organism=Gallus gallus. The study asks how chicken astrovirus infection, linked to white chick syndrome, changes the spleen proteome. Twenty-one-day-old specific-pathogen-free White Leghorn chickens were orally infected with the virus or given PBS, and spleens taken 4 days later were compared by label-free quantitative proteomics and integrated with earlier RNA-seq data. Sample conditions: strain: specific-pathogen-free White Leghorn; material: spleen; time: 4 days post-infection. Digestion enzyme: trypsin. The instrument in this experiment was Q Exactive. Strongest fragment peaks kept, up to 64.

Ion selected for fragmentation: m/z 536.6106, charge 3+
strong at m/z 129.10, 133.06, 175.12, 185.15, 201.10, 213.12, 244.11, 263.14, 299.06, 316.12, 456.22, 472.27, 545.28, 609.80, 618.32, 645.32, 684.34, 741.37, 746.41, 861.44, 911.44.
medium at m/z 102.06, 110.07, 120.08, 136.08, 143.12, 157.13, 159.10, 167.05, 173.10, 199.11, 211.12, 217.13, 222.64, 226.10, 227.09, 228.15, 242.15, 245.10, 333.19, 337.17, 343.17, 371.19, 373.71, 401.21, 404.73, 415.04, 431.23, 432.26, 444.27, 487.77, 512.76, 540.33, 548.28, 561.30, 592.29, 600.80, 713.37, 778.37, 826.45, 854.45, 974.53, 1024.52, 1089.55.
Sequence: DQQLVLPEHFPER
Estimated probability: 99%
Alternative assignments: -
Modified residues: none
Molecular formula: C72H110N20O22
Calculated mass: 1606.8104 Da
Mass error: -0.2 ppm
Matched intensity: 17%
Cleavages seen: 6 of 12
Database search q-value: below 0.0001
Species: Gallus gallus
Peak identities:
mz,ion
102.06,E immonium
110.07,H immonium
120.08,F immonium
175.12,y1
343.17,y5++
401.21,y3
456.22,y7++
512.76,y8++
548.28,y4
911.44,y7
1024.52,y8
Likely co-fragmented peptide: ARPFPDGLAEDIDKGEVSAR/4 at m/z 536.53, with b2 228.15, y3 333.19, y4 432.26, b4 472.27, y5 561.30, y6 618.32, b6 684.34, b7 741.37, y7 746.41, b8 854.45, y8 861.44, y9 974.53, y10 1089.55